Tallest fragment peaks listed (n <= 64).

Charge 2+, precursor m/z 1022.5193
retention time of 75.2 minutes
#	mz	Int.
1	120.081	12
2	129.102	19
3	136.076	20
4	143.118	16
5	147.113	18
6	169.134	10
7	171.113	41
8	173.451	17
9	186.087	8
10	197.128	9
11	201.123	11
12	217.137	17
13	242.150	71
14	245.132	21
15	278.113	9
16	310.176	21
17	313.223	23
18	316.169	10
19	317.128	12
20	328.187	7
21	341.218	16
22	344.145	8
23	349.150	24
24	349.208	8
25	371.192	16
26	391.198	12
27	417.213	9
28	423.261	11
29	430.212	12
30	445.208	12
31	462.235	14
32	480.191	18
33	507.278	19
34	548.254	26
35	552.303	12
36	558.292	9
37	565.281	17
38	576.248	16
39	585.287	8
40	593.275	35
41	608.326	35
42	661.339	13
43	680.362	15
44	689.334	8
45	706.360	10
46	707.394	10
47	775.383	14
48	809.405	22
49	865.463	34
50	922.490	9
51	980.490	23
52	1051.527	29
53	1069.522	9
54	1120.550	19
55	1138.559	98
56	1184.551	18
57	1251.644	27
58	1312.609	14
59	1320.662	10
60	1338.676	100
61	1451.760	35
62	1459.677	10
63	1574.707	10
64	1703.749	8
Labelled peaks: y1-H2O (129.102) | imm(Y) (136.076) | y1 (147.113) | AN internal (186.087) | IS internal (201.123) | a2 (217.137) | b2 (245.132) | NY internal (278.113) | b3 (316.169) | MAN internal (317.128) | ANY internal (349.150) | y3 (349.208) | NYI internal (391.198) | b4 (430.212) | ANYI internal (462.235) | MANY internal (480.191) | y5 (507.278) | a5 (565.281) | b5-NH3 (576.248) | b5 (593.275) | y6 (608.326) | b6-NH3 (689.334) | b6 (706.360) | y7 (707.394) | b7-H2O (775.383) | y9 (865.463) | y10 (980.490) | y11 (1051.527) | y12-H2O (1120.550) | y12 (1138.559) | y13 (1251.644) | y14-H2O (1320.662) | y14 (1338.676) | y15 (1451.760)
Rank 1: LMANYISISADGTVTGTTTK, almost certain, 99%
Modifications: none
Chemical formula: C87H146N22O32S
Calculated monoisotopic mass: 2043.0194 Da
Error: +2.3 ppm
Bond coverage: 15 of 19
Taxon: Sulfurospirillum multivorans
Probable second peptide in the scan: VAAVEDFQDM[+15.9949]IEQELYK, charge 2, m/z 1022.48; its peaks: b2 (171.113) | b3 (242.150) | y2 (310.176) | b4 (341.218) | y3 (423.261) | y4 (552.303) | b6 (585.287) | y5 (680.362) | y6 (809.405) | y7 (922.490) | y8 (1069.522) | y9 (1184.551) | y10 (1312.609) | y11 (1459.677) | y12 (1574.707) | y13 (1703.749)

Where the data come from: Species listed for the study: Sulfurospirillum multivorans and Sulfurospirillum cavolei NBRC 109482. Sample conditions: material: cells; extract: crude extract, short SDS gel cleanup. Peptides were generated by digestion with trypsin. Fragmentation was carried out by HCD, with Orbitrap Fusion as the instrument.